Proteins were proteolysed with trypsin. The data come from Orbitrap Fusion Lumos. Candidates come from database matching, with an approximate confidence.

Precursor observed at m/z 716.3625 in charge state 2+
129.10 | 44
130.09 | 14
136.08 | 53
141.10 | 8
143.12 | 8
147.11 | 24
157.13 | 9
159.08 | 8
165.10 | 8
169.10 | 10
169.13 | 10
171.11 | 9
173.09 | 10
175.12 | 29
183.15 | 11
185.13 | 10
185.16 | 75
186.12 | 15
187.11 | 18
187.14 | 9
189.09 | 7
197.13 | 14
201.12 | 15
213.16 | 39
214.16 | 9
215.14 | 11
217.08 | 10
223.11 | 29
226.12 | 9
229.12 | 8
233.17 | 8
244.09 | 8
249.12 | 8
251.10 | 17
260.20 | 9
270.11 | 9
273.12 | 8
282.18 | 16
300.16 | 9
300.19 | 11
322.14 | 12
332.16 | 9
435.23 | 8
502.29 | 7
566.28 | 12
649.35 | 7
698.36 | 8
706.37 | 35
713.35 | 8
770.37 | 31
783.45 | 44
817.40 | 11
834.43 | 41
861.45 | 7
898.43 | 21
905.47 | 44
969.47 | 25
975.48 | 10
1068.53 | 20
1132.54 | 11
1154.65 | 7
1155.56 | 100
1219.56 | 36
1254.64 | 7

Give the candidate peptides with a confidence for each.
- IVSYAQGFMLM[Oxidation]R (confidence 85%)
- IVSYAQGFM[Oxidation]LMR (confidence 15%)

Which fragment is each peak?
175.12 y(1)+; 566.28 y(4)+; 713.35 y(5)+; 770.37 y(6)+; 898.43 y(7)+; 969.47 y(8)+; 1132.54 y(9)+; 1219.56 y(10)+; 213.16 b(2)+; 300.19 b(3)+; 649.35 y(5)-CH4SO+; 706.37 y(6)-CH4SO+; 834.43 y(7)-CH4SO+; 905.47 y(8)-CH4SO+; 1068.53 y(9)-CH4SO+; 1155.56 y(10)-CH4SO+; 1254.64 y(11)-CH4SO+; 282.18 b(3)-H2O+; 185.16 a(2)+; 136.08 Imm-Y

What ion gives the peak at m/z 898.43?
m/z 898.43 is labelled y(7)+, which refers to the last 7 residues (QGFMLMR), charge 1+.

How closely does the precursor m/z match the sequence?
The theoretical value, m/z 716.3598, yields a relative error of +3.8 ppm.

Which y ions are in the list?
y1, y4, y5, y6, y7, y8, y9 and y10.